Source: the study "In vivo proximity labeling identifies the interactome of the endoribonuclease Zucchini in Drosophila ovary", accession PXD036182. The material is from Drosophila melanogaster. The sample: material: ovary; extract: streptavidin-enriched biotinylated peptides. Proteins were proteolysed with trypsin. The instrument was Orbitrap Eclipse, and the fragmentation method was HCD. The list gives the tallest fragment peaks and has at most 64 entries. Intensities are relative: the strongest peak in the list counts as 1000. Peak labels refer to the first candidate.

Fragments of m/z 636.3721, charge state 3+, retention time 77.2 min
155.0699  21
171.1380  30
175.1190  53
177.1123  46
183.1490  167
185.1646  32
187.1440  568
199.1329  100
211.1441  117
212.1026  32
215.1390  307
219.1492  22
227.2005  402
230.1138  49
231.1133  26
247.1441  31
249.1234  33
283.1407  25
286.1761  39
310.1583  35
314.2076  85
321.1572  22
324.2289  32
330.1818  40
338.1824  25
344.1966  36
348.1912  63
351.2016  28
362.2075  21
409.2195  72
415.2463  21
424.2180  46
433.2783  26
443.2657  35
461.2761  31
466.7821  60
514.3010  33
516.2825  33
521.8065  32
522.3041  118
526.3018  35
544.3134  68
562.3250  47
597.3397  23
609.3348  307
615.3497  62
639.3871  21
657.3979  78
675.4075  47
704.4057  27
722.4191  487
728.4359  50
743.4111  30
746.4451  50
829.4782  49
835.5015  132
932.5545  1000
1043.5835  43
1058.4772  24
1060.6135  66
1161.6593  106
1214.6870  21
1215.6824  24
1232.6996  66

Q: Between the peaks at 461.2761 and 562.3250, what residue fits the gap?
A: That is a gap of 101.0489, so it matches threonine (T) (residue mass 101.0477).

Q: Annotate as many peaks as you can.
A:
| m/z | ion |
|---|---|
| 175.12 | y1 |
| 338.18 | y2 |
| 409.22 | y3 |
| 522.30 | y4 |
| 609.33 | y5 |
| 722.42 | y6 |
| 835.50 | y7 |
| 932.55 | y8 |
| 466.78 | y8²⁺ |
| 1060.61 | y9 |
| 1161.66 | y10 |
| 1232.70 | y11 |
| 215.14 | b2 |
| 314.21 | b3 |
| 461.28 | b4 |
| 562.33 | b5 |
| 675.41 | b6 |
| 746.45 | b7 |
| 321.16 | y2-NH3 |
| 704.41 | y6-H2O |
| 1043.58 | y9-NH3 |
| 521.81 | y9-H2O²⁺ |
| 1214.69 | y11-H2O |
| 1215.68 | y11-NH3 |
| 443.27 | b4-H2O |
| 544.31 | b5-H2O |
| 657.40 | b6-H2O |
| 728.44 | b7-H2O |
| 829.48 | b8-H2O |
| 187.14 | a2 |
| 433.28 | a4 |
| 183.15 | internal-PI-CO |
| 211.14 | internal-PI |
| 212.10 | internal-TQ-H2O |
| 219.15 | internal-VF-CO |
| 230.11 | internal-TQ |
| 231.11 | internal-FT-H2O |
| 247.14 | internal-VF |
| 249.12 | internal-FT |
| 286.18 | internal-TLA |
| 324.23 | internal-PIL |
| 330.18 | internal-VFT-H2O |
| 344.20 | internal-FTL-H2O |
| 348.19 | internal-VFT |
| 362.21 | internal-FTL |

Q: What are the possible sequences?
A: {"TIVFTLATQPILSLAYR": "very strong"}

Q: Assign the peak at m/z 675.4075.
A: At m/z 675.4075: b6, corresponding to the first 6 residues (TIVFTL), charge 1+.

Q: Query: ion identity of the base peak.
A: For m/z 932.5545, the assignment is y8: the last 8 residues (PILSLAYR), charge 1+.

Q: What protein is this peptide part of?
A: Probable cytosolic Fe-S cluster assembly factor CG17683 (CG17683, Q8SYS7), residues 112 to 128; it is shared, with other genes numbering 2.

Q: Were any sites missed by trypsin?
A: Zero missed sites.